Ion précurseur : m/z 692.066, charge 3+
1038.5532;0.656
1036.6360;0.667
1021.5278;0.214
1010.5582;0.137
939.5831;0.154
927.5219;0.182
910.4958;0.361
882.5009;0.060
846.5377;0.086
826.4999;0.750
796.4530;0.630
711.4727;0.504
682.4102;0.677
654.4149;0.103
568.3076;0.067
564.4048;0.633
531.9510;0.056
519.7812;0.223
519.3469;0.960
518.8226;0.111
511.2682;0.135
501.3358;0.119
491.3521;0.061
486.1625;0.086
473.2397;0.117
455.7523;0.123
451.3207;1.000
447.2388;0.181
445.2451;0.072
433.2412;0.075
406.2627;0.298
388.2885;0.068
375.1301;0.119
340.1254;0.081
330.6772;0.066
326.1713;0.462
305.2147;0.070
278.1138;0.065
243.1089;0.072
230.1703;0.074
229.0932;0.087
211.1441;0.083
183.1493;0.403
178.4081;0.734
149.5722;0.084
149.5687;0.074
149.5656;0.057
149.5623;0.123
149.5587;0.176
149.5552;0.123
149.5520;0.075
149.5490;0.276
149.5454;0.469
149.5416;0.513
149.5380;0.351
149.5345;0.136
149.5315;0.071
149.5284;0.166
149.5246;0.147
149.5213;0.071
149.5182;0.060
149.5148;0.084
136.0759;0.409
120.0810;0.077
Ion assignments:
ion	m/z
y1 +K(+304.21)	451.3207
y2 +L	564.4048
y3 +F	711.4727
y4 +D	826.4999
y5 +I	939.5831
y6 +P	1036.6360
y6^2	518.8226
b1 +(+304.21)-T	406.2627
b2 +L	519.3469
b3 +Y	682.4102
b4 +N	796.4530
b5 +N	910.4958
b6 +Q	1038.5532
b2-H2O	501.3358
b6-NH3	1021.5278
a2	491.3521
a3	654.4149
a5	882.5009
a6	1010.5582
int(PI-CO)	183.1493
int(PI)	211.1441
int(NN)	229.0932
int(NQ)	243.1089
int(YN)	278.1138
int(PID)	326.1713
int(PIDF)	473.2397
Imm-F	120.0810
Imm-Y	136.0759
intact tag	305.2147
Rank 1: (+304.21)-TLYNNQPIDFLK(+304.21)
Reliability: 0.99
Monoisotopic mass: 2073.1756 Da
Bond coverage: 11 of 11
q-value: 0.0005
Protein: Bleomycin hydrolase (BLMH, Q13867)
Position in protein: 298-309
Organism: Homo sapiens
Precursor neutral mass: 2073.176 Da
Order taken from the database: none

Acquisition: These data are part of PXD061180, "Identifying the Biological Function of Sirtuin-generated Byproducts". The biological source of the sample is Homo sapiens. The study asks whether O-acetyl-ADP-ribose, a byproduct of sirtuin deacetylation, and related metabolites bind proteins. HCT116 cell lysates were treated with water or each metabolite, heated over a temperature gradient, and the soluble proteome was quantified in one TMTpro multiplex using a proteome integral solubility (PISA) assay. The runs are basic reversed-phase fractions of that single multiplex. Sample details: strain: HCT116; material: cell lysate; extract: soluble fraction after 48-58 °C heat gradient; multiplexed treatments: water control, O-acetyl-ADP-ribose, ADP-ribose, nicotinamide, NAD, AMP (1 mM each). The protease here was trypsin. MS/MS on Orbitrap Fusion Lumos, fragmentation by HCD.